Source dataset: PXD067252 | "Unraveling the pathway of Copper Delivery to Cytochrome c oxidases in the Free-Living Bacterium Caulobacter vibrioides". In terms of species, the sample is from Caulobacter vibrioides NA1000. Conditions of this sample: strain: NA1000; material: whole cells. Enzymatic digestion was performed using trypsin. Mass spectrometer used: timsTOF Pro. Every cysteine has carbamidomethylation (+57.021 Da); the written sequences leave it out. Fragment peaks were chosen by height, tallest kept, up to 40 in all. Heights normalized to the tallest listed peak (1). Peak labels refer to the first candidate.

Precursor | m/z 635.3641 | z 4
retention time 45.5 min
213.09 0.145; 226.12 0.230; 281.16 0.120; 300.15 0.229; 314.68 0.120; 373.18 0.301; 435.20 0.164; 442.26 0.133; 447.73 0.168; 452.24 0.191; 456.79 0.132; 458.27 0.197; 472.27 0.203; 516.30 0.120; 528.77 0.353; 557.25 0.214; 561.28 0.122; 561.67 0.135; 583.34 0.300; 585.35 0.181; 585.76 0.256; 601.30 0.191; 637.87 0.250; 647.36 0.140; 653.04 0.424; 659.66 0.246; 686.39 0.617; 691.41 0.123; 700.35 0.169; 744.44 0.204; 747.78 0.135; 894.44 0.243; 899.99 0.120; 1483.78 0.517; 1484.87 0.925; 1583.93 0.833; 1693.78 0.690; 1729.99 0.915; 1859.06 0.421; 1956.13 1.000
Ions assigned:
y11++ 637.87
y12++ +P 686.39
y13+ +L 1484.87
y14+ +V 1583.93
y16+ +QF 1859.06
y17+ +P 1956.13
b3+ +LAD 300.15
b6+ +LGL 583.34
PQF internal 373.18
Best hit: LADLGLPQFVLPPHERPAVSLLR
Reliability: strong, 90%
Could also be: none in contention
Modified residues: none; Elemental formula: C118H192N32O30; Precursor mass error: -8.2 ppm; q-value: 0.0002; Protein match: N-succinylarginine dihydrolase 2 (astB2, Q9A7W1); Observed mass: 2537.427 Da; Stretches of unproven order: L1-D3, L4-L6, Q8-F9, P13-R23